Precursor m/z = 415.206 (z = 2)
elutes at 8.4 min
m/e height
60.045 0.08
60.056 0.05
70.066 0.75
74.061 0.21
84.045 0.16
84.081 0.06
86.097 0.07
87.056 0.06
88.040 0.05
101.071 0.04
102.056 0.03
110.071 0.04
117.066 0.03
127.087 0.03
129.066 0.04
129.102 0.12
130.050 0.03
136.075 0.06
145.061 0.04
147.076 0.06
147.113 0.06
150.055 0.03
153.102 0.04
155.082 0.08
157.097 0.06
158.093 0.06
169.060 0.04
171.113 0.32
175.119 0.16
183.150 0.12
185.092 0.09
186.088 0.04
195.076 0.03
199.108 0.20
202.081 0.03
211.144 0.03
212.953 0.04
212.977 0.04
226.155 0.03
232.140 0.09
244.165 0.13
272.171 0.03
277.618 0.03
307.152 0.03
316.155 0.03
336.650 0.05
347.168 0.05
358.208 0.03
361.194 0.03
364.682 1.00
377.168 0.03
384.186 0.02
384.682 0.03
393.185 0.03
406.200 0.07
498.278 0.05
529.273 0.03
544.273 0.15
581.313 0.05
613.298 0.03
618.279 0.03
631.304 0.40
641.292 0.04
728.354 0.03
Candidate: TPSGENPK (confident)
Formula: C34H56N10O14 | Theoretical neutral mass: 828.3977 Da | Intensity explained: 70% | Measured neutral mass: 828.397 Da | Order not fixed by the main ion series: G4-E5
Fragment annotation: 60.045 [Imm-S], 70.066 [Imm-P], 74.061 [a1], 84.045 [Imm-E-H2O], 84.081 [Imm-K-NH3], 87.056 [Imm-N], 102.056 [Imm-E], 117.066 [internal SG-CO], 129.102 [y1-H2O], 145.061 [internal SG], 147.113 [y1], 157.097 [internal PS-CO], 171.113 [a2], 185.092 [internal PS], 199.108 [b2], 226.155 [y2-H2O], 244.165 [y2], 307.152 [y6-H2O++], 316.155 [y6++], 358.208 [y3], 364.682 [y7++], 406.200 [parent-H2O++], 544.273 [y5], 613.298 [y6-H2O], 631.304 [y6], 728.354 [y7]

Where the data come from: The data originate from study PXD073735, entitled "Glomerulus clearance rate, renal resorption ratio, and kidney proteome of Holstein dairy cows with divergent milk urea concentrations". The sample derives from Bos taurus. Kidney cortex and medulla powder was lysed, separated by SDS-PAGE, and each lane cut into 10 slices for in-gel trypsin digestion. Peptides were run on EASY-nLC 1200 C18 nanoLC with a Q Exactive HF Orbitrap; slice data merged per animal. The sample: strain: German Holstein; material: kidney cortex and medulla; medium: total mixed ration, 15% crude protein. The enzyme used for digestion was trypsin. Acquisition instrument: Q Exactive HF.